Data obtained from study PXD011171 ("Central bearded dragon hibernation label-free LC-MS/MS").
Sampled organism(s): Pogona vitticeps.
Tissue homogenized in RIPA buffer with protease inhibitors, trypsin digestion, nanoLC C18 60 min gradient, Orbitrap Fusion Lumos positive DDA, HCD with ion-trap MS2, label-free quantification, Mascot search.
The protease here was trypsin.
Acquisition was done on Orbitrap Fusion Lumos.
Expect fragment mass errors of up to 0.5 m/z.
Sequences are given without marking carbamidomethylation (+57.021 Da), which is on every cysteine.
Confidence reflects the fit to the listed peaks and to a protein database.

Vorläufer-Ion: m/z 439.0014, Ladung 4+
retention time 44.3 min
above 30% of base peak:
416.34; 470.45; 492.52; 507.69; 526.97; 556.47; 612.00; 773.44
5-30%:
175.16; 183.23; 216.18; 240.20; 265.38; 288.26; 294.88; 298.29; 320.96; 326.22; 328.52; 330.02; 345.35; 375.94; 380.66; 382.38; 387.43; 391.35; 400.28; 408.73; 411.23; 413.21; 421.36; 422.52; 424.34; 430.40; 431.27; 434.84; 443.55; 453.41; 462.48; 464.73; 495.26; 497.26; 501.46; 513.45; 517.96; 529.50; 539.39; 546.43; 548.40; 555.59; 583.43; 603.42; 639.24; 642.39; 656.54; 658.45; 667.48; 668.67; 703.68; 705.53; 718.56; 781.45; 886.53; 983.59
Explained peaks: 175.16: y1 | 288.26: y2 | 416.34: y3 | 529.50: y4 | 265.38: y4++ | 658.45: y5 | 773.44: y6 | 387.43: y6++ | 886.53: y7 | 983.59: y8 | 492.52: y8++ | 556.47: y9++ | 656.54: y11++ | 470.45: y12+++ | 216.18: b2 | 642.39: b6 | 548.40: b10++ | 526.97: b14+++ | 612.00: y10-H2O++ | 495.26: b5-H2O | 513.45: b5 or y13+++
Top hit: SKEPAEKPLDELKIR - 0.99
Mods: none | Elemental formula: C77H133N21O25 | Precursor mass error: -0.9 ppm | Share of listed intensity explained: 45% | Cleavages seen: 12 of 14 | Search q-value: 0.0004 | Source protein: Neuronal tyrosine-phosphorylated phosphoinositide-3-kinase adapter 2 isoform X1 (NYAP2, A0A6J0TME8) | Neutral mass: 1751.976 Da | Order taken from the database: S1-K2, A5-E6